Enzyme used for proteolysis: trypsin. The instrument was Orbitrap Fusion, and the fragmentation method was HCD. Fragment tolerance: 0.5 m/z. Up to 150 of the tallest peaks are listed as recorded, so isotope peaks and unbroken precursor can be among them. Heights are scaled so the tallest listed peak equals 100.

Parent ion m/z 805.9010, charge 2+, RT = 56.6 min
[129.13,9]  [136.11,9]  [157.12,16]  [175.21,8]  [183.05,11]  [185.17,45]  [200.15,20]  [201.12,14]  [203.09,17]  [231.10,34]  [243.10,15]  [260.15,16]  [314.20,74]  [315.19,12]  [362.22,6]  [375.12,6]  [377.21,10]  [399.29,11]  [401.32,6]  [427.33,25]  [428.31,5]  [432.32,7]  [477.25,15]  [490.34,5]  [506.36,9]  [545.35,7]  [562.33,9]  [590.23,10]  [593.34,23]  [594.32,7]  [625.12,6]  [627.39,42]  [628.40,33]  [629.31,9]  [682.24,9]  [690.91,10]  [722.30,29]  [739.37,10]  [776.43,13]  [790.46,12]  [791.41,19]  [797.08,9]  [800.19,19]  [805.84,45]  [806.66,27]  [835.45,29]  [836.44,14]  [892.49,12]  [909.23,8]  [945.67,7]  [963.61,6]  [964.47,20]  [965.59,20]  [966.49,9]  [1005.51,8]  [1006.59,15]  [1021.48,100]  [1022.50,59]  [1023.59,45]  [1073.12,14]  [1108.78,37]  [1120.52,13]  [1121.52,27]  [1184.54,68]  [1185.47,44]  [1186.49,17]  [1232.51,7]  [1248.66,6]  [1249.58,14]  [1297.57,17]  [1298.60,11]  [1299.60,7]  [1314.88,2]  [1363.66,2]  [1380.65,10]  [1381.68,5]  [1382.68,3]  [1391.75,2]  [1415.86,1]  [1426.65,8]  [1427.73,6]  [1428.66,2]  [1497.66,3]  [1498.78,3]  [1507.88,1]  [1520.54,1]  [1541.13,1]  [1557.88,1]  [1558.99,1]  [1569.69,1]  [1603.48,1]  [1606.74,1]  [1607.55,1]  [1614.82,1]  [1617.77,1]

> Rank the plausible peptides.
LAELYGEIESERTT - firm

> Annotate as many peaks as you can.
{"1021.48": "y_9", "314.20": "b_3", "1184.54": "y_10", "1022.50": "y_9 M+1", "185.17": "b_2", "1185.47": "y_10 M+1", "835.45": "y_7", "722.30": "y_6", "427.33": "b_4", "593.34": "y_5", "964.47": "y_8", "203.09": "y_2-H2O", "1297.57": "y_11", "157.12": "a_2", "836.44": "y_7 M+1", "776.43": "b_7", "399.29": "a_4", "1298.60": "y_11 M+1", "590.23": "b_5", "377.21": "y_3", "562.33": "a_5", "797.08": "parent-H2O^2", "136.11": "imm Y", "506.36": "y_4", "1426.65": "y_12", "594.32": "y_5 M+1", "1427.73": "y_12 M+1", "428.31": "b_4 M+1", "1497.66": "y_13", "1498.78": "y_13 M+1"}

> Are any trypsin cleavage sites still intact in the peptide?
Yes, 1: after R12.

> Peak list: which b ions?
b2, b3, b4, b5 and b7.

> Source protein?
Cadherin 18 (Cdh18, E9Q9Q6), residues 777 to 790.

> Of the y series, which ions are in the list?
y3, y4, y5, y6, y7, y8, y9, y10, y11, y12 and y13.